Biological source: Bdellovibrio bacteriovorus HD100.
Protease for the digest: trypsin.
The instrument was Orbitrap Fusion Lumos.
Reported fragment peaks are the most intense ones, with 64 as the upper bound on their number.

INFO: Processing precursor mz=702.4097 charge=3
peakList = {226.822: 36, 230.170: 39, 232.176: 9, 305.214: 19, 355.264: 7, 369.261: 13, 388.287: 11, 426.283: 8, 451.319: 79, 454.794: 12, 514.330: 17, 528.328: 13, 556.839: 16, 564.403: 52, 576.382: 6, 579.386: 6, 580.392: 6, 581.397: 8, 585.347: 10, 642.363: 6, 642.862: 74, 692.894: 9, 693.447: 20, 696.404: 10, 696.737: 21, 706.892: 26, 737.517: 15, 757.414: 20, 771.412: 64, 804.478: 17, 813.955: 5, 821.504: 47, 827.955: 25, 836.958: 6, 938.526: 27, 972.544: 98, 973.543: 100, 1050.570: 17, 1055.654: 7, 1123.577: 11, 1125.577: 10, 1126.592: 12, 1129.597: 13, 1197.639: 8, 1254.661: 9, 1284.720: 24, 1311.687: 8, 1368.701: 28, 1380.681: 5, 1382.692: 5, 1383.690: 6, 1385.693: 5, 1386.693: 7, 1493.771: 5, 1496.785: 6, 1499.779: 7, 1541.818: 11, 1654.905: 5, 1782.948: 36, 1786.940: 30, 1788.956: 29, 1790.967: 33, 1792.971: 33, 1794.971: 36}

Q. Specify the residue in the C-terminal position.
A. Lysine, written K.

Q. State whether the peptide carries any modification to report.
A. Yes, modified as follows: a TMTpro tag on the N-terminus, a TMTpro tag on K1 and a TMTpro tag on K12.

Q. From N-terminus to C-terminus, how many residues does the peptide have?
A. Residue count: 12.

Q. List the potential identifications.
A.
- (tmtpro)-K(tmtpro)GGGFGGDQELK(tmtpro) (99%)

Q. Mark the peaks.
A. 305.214 intact tag; 369.261 b1^2; 426.283 b3^2; 451.319 y1; 454.794 b4^2; 528.328 b5^2; 556.839 b6^2; 564.403 y2; 585.347 b7^2; 642.862 b8^2; 693.447 y3; 696.404 prec-18^3; 696.737 prec-17^3; 706.892 b9^2; 737.517 b1; 771.412 b10^2; 804.478 y4-17; 821.504 y4; 827.955 b11^2; 1050.570 y7; 1055.654 b5; 1197.639 y8; 1254.661 y9; 1284.720 b8; 1311.687 y10; 1368.701 y11; 1541.818 b10; 1654.905 b11

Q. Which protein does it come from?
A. Putative methylmalonyl-CoA decarboxylase, gamma-subunit (Bd3862, Q6MGR2), residues 97 to 108.

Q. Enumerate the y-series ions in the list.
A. y1, y2, y3, y4, y7, y8, y9, y10 and y11.